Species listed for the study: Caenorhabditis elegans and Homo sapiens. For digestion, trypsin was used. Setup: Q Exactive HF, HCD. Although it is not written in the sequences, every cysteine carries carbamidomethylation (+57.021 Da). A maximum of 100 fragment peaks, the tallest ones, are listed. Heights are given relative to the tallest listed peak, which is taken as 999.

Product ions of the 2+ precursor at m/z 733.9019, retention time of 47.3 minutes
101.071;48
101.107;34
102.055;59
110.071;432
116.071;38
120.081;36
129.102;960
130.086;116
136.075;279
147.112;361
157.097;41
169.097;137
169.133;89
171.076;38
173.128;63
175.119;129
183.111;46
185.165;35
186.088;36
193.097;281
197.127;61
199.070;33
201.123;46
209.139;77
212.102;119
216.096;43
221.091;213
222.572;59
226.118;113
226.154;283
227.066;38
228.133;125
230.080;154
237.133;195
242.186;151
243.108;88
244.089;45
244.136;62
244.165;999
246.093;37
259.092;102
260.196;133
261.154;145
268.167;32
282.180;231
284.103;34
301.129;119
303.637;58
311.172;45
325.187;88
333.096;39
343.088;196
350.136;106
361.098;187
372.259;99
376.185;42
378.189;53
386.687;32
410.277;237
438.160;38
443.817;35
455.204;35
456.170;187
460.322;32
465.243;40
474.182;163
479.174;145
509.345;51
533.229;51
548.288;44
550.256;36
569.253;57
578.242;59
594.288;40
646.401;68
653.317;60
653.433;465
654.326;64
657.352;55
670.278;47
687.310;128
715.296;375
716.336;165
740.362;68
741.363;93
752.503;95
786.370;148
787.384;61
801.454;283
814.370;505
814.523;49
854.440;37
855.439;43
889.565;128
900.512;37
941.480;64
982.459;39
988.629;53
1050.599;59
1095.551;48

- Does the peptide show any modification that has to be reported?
  No modifications to list.

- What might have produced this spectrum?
  #1 GYEEVHVPALKPK (prob. 0.99)

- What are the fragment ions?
  y2 244.17; y1-H2O 129.10; b7 814.37; y6 653.43; Imm-H 110.07; b6 715.30; y1 147.11; y2-H2O 226.15; a2 193.10; Imm-Y 136.08; internal PALK 410.28; internal PAL 282.18; b2 221.09; b4 479.17; y8 889.57; a6 687.31; y1-NH3 130.09; b3 350.14; y3 372.26; y7 752.50; Imm-E 102.06; b5 578.24; y9 988.63; b10 1095.55; internal EVHV 465.24; b9 982.46; Imm-K 101.11

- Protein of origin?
  U5 small nuclear ribonucleoprotein 200 kDa helicase (SNRNP200, O75643, Homo sapiens), residues 441 to 453.

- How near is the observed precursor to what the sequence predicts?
  Compared with the calculated m/z (733.9037), the error amounts to -2.5 ppm.

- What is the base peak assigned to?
  That's y2 at m/z 244.165, in other words the last 2 residues (PK), charge 1+.

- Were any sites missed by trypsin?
  Zero.